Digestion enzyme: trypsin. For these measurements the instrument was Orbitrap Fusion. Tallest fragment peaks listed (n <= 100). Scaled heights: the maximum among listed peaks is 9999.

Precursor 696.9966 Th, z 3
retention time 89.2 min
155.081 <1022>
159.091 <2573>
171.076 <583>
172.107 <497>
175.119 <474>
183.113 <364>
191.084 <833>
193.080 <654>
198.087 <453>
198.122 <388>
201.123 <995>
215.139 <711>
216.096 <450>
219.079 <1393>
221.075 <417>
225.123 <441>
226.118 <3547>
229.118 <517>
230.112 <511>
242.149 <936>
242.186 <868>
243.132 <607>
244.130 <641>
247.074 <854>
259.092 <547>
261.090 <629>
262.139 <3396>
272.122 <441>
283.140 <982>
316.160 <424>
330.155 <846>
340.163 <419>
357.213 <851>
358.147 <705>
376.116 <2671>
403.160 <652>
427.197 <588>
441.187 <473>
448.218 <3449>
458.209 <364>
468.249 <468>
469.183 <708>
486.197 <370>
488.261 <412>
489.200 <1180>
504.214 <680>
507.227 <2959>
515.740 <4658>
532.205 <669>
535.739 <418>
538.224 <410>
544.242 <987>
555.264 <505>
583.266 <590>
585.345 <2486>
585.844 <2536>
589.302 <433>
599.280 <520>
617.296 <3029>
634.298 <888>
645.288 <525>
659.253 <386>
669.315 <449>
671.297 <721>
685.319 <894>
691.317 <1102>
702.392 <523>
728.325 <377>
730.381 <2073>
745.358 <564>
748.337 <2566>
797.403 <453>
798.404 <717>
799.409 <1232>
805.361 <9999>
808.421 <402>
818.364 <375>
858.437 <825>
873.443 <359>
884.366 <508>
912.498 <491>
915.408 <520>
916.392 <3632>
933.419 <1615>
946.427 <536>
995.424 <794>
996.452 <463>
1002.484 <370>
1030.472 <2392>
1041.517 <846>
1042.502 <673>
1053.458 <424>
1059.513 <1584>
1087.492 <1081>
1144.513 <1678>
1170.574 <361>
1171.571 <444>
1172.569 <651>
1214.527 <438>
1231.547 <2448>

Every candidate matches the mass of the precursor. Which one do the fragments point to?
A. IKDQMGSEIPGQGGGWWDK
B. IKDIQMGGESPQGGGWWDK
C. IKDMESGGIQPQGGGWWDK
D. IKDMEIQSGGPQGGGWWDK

Answer: D
Matched b and y ions by option: 12 for A, 12 for B, 15 for C and 19 for D.

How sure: 99%
Peaks accounted for: 805.36: y7+, 515.74: y9++, 916.39: y8-NH3+, 226.12: int. PQ, 448.22: y3+, 262.14: y2+, 617.30: b5+, 507.23: y9-NH3++, 376.12: int. DME, 159.09: immonium W, 748.34: y6+, 1231.55: y12+, 1030.47: y9+, 730.38: b6+, 1144.51: y11+, 933.42: y8+, 1059.51: b10+, 219.08: int. DM-CO, 489.20: int. DMEI, 691.32: y5+, 1087.49: y10+, 155.08: int. GP, 283.14: int. GPQ, 242.15: int. IQ, 634.30: y4+, 242.19: b2+, 247.07: int. DM, 357.21: b3+, 858.44: b7+, 671.30: y13-H2O++, 215.14: int. EI-CO, 358.15: int. GGGW, 504.21: int. KDME, 244.13: y2-H2O+, 261.09: int. ME, 243.13: int. EI, 599.28: b5-H2O+, 915.41: y8-H2O+, 216.10: y3-NH3++, 225.12: int. EI-H2O, 1214.53: y12-NH3+, 589.30: a5+, 340.16: int. GGPQ, 535.74: y10-NH3++, 198.12: int. PQ-CO, 1002.48: b9+, 458.21: y8-H2O++